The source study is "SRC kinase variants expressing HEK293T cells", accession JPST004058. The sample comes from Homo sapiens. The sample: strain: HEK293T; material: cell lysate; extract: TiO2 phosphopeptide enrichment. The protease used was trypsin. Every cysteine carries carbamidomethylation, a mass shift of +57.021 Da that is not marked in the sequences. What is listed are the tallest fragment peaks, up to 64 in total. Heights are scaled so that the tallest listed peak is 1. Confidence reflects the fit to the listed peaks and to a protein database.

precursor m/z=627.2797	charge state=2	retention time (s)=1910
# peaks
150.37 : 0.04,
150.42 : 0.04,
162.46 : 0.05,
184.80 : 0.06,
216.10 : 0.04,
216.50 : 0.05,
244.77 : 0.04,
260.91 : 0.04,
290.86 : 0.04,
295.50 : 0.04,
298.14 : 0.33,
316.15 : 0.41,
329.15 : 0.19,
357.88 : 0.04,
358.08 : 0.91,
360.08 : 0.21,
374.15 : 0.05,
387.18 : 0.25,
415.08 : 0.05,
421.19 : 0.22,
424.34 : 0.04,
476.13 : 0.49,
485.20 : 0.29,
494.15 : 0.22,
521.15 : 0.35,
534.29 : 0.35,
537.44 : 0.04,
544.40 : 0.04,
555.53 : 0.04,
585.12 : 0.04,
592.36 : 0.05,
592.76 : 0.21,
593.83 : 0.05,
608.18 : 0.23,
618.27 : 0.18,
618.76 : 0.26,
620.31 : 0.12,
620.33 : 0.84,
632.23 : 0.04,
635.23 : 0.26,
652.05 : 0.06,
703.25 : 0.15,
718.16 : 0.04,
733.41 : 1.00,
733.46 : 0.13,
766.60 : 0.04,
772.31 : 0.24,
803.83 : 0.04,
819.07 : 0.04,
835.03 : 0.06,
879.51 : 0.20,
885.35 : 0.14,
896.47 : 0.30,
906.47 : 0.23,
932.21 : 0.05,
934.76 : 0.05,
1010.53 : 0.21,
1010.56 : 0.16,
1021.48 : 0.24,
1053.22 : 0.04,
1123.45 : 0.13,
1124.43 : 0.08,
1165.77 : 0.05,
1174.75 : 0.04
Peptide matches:
  Y[+79.9663]NYLSLDSAK - 90%
Precursor mass error: +5.7 ppm
Matched intensity: 38%
Backbone bonds with an ion: 4 of 9
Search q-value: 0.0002
Species: Homo sapiens
Precursor neutral mass: 1252.545 Da
Peak labels: [(358.08, "b2"), (521.15, "b3"), (618.27, "precursor-H2O++"), (618.76, "precursor-NH3++"), (620.33, "y6"), (703.25, "b5-H2O"), (733.41, "y7"), (896.47, "y8"), (1010.53, "y9")]